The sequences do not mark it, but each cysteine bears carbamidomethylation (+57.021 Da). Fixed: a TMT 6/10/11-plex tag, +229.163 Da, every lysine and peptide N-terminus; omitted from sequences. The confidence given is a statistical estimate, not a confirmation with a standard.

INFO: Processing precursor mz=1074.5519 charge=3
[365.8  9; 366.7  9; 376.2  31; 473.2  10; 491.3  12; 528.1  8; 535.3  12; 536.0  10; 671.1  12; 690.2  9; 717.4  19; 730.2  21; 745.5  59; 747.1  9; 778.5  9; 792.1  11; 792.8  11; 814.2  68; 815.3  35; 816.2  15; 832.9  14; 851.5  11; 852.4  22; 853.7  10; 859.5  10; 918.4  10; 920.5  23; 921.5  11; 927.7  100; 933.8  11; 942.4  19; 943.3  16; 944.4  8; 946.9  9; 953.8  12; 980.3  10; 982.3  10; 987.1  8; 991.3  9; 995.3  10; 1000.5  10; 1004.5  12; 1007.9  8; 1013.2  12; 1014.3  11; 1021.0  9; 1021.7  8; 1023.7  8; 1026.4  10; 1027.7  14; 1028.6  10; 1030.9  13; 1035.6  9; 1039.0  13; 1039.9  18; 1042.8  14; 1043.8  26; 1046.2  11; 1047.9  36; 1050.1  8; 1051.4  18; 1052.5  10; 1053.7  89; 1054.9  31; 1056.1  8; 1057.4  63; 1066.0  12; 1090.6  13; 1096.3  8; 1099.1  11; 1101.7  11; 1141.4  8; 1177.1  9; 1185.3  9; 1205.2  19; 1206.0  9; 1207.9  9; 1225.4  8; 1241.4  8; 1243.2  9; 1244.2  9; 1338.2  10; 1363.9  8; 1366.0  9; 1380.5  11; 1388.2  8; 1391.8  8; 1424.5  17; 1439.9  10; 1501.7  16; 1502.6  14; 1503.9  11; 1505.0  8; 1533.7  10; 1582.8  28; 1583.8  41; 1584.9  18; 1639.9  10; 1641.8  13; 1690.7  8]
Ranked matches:
1. GFTPIPGTIEM[Oxidation]LHPWNNEGAPPEDK	0.99
Chemical formula: C140[13C]8H223N33[15N]2O43S | Precursor error: +2.2 ppm | Matched intensity: 20% | Observed mass: 3220.634 Da
Assignments:
  814.2 y5
  745.5 b5
  815.3 y5 isotope
  376.2 y1
  1582.8 y12
  942.4 y7
  717.4 y4
  491.3 y2
  535.3 b3
  792.1 y12 2+
  1639.9 b13
  1000.5 b8
  473.2 y2-H2O

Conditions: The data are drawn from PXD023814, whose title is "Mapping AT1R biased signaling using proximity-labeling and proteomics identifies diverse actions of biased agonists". The specimen is from Homo sapiens. Sample conditions: material: cells (streptavidin-enriched proximity-labeled proteins); genotype: doxycycline-inducible AT1R-APEX overexpression; extract: biotin-streptavidin enrichment; method: TMT multiplexed labeling, Orbitrap. The protease here was trypsin. For these spectra the fragmentation method was CID. Fragment m/z values are accurate only to about 0.5.